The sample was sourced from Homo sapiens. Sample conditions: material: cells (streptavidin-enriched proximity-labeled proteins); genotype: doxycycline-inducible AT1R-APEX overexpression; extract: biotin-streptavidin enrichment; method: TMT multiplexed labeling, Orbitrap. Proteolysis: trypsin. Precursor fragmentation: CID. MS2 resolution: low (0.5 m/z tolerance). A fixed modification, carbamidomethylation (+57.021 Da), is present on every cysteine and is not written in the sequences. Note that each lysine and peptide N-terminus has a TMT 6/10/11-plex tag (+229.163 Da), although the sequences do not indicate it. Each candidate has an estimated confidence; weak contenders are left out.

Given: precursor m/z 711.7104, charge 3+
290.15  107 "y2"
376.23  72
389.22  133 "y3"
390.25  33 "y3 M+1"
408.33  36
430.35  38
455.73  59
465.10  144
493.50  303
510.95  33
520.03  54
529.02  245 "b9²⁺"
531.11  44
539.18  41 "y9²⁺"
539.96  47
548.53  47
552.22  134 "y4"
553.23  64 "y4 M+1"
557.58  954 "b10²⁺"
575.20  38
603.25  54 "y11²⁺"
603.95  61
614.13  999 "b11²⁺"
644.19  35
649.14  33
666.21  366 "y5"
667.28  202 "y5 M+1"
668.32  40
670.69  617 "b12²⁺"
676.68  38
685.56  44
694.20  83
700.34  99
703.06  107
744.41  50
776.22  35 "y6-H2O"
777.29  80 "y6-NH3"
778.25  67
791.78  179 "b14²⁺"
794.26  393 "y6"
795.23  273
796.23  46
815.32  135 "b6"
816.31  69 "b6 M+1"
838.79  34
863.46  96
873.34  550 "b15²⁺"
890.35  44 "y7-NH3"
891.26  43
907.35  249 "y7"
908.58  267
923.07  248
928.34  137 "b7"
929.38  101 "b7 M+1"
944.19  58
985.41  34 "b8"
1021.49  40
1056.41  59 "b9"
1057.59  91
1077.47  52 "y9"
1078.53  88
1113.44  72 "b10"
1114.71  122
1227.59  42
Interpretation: NVEGDALGAGLLQNYVDR
Match probability: 99%
Molecular formula: C89[13C]4H150N25[15N]O31 | Precursor error: +1.4 ppm | Cleavages seen: 11 of 17 | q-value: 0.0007 | Protein: Neutral amino acid transporter B(0) (SLC1A5, Q15758) | Position in protein: 471-488 | Observed mass: 2132.109 Da | Order taken from the database: N1-A6, D17-R18